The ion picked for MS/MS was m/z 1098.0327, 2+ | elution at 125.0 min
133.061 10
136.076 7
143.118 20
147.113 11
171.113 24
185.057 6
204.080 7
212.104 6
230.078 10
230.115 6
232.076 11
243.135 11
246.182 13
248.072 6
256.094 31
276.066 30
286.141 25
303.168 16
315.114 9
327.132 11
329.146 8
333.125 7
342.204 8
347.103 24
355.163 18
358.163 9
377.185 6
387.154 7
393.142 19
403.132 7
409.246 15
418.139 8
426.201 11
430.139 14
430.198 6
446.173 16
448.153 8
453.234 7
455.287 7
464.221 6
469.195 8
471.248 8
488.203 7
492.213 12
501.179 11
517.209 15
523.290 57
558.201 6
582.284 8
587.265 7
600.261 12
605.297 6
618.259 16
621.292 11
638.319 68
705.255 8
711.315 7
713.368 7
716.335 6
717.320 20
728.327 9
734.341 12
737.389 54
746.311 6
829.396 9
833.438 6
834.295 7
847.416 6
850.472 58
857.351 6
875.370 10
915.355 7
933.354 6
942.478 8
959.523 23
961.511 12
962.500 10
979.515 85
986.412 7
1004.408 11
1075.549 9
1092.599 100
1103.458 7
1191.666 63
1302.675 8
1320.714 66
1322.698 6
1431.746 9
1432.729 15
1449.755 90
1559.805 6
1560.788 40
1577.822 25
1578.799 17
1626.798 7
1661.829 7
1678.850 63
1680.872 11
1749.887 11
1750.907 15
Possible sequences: {"AVDC(cam)ATQEEVIELVN(deam)NYVK": "95%"}
Mods: carbamidomethylation on C4 and deamidation on N15
Matched intensity: 76%
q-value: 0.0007
Observed mass: 2194.051 Da
Stretches of unproven order: A1-V2
Fragment assignments:
imm(Y) 136.076
a2 143.118
y1 147.113
b2 171.113
internal C(cam)A-28 204.080
internal TQ-18 212.104
internal N(deam)N 230.078
internal TQ 230.115
internal C(cam)A 232.076
internal IE 243.135
y2 246.182
internal DC(cam)-28 248.072
internal DC(cam) 276.066
b3 286.141
internal C(cam)AT-18 315.114
internal VN(deam)N 329.146
internal C(cam)AT 333.125
internal EVI 342.204
internal DC(cam)A 347.103
internal EEV 358.163
internal NYV 377.185
internal QEE 387.154
internal N(deam)NY 393.142
y3 409.246
internal ATQE 430.198
b4 446.173
internal DC(cam)AT 448.153
internal VIEL 455.287
internal EEVI 471.248
internal TQEE 488.203
internal VN(deam)NY 492.213
b5 517.209
y4 523.290
b6 618.259
y5-17 621.292
y5 638.319
y6 737.389
b7 746.311
y7-17 833.438
y7 850.472
b8-18 857.351
b8 875.370
y8-18 961.511
y8-17 962.500
y8 979.515
b9 1004.408
y9 1092.599
b10 1103.458
y10 1191.666
y11 1320.714
y12-18 1431.746
y12-17 1432.729
y12 1449.755
y13-18 1559.805
y13-17 1560.788
y13 1577.822
y14-17 1661.829
y14 1678.850
y15 1749.887

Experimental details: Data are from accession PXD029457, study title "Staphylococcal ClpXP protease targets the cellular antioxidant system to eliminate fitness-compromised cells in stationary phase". This sample is of Staphylococcus aureus origin. Proteolytic enzyme: trypsin. Spectrometer: Orbitrap Fusion Lumos.